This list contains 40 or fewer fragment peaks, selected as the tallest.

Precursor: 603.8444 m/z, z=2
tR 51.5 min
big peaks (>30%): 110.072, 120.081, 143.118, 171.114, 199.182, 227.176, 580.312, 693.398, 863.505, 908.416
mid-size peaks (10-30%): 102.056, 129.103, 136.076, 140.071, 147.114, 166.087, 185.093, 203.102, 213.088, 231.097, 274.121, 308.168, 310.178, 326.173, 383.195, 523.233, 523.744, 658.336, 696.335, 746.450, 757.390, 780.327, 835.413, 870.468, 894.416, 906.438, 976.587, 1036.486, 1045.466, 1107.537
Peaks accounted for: 102.06 (a1); 129.10 (y1-H2O); 136.08 (imm Y); 147.11 (y1); 203.10 (a2); 213.09 (b2-H2O); 231.10 (b2); 310.18 (y2); 326.17 (b3-H2O); 383.20 (b4-H2O); 580.31 (y5); 693.40 (y6); 863.51 (y8); 976.59 (y9)
Sequence: ETLGIIGNVYK (confidence 99%)
Mods: none
Formula: C55H91N13O17
Mass error: +7.2 ppm
Backbone bonds with an ion: 6 of 10
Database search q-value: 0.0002
Protein's organism: Saccharomyces cerevisiae
Measured neutral mass: 1205.674 Da
Residues whose order the peaks leave open: E1-T2, G4-I5, G7-V9

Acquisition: Material from Saccharomyces cerevisiae was analysed. The sample: material: mitochondria; genotype: wild type; method: Orbitrap Exploris 480, DDA positive mode. Protein cleavage by trypsin. MS/MS fragmentation: HCD.